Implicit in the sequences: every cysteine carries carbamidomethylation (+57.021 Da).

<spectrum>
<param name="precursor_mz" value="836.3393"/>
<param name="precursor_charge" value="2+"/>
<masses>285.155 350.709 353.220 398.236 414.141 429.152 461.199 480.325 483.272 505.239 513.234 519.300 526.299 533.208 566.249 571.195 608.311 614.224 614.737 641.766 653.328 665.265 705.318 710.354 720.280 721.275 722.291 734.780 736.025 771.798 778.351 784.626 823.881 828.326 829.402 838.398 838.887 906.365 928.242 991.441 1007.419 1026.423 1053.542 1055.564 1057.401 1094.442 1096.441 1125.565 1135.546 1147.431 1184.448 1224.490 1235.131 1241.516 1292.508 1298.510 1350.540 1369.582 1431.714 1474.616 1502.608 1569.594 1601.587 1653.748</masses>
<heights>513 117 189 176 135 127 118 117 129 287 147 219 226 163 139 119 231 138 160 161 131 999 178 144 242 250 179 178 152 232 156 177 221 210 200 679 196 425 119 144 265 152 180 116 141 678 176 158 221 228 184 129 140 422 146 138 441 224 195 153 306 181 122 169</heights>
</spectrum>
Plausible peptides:
1) NGMQFSTWDNDNDK (confidence 0.90)
Modified residues: none | Calculated monoisotopic mass: 1670.6631 Da | Protein match: Fibrinogen gamma chain (FGG, P02679) | Position in protein: 334-347 | Organism: Homo sapiens | Residues the ladder does not order: N1-M3, D9-K14
Marked peaks: 720.280 y6, 906.365 y7, 1007.419 y8, 1094.442 y9, 1241.516 y10, 1369.582 y11, 665.265 b6, 1224.490 y10-NH3, 414.141 b4-NH3

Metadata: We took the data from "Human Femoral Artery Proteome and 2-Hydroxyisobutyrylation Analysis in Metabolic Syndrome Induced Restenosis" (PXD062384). The sample derives from Homo sapiens. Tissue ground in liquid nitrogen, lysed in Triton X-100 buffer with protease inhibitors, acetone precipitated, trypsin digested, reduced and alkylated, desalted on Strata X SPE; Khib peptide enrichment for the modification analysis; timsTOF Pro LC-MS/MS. Protease: trypsin. MS used: timsTOF Pro. Fragments with a clear isotope pattern were recalculated as singly charged ions.